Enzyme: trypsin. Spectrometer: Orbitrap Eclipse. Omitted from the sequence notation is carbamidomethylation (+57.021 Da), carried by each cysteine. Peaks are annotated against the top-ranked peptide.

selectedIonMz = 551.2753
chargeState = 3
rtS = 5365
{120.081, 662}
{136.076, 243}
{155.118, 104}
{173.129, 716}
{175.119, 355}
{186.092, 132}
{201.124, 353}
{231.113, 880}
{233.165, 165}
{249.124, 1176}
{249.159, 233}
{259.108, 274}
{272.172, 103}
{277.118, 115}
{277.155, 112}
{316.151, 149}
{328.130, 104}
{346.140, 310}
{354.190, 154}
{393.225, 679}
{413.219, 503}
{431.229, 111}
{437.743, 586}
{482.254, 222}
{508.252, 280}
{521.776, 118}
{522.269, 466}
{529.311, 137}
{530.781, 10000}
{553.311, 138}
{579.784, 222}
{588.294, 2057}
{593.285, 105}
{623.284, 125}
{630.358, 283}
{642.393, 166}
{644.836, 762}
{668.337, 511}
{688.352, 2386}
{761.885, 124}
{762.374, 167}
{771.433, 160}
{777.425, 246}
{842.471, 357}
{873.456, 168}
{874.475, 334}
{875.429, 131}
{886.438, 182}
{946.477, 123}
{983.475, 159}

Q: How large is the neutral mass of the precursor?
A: The expression (m/z − 1.00728) × 3 evaluates to 1650.804 Da.

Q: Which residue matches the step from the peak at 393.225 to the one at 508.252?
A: Gap of 115.027 observed, consistent with residue mass 115.027 for aspartate (D).

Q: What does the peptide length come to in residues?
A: 14 residues in total.

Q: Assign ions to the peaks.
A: 175.119 (y1 +R) | 393.225 (y3 +FA) | 508.252 (y4 +D) | 623.284 (y5 +D) | 482.254 (y8²⁺ +ALR) | 530.781 (y9²⁺ +P) | 588.294 (y10²⁺ +D) | 644.836 (y11²⁺ +I) | 688.352 (y12²⁺ +S) | 761.885 (y13²⁺ +F) | 277.118 (b2 +EF) | 946.477 (y8-NH3) | 521.776 (y9-H2O²⁺) | 522.269 (y9-NH3²⁺) | 579.784 (y10-NH3²⁺) | 259.108 (b2-H2O) | 346.140 (b3-H2O) | 249.124 (a2) | 173.129 (SI-CO internal) | 201.124 (SI internal) | 316.151 (SID internal) | 553.311 (PALRD internal) | 668.337 (PALRDD internal) | 120.081 (Imm-F)

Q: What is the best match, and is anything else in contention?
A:
* EFSIDPALRDDFAR (secure, 99%)
Further peaks fit a co-eluting peptide: FLAELGSLPR, charge 2, m/z 551.82; its peaks: 272.172 (y2) | 529.311 (y5) | 642.393 (y6) | 771.433 (y7) | 842.471 (y8)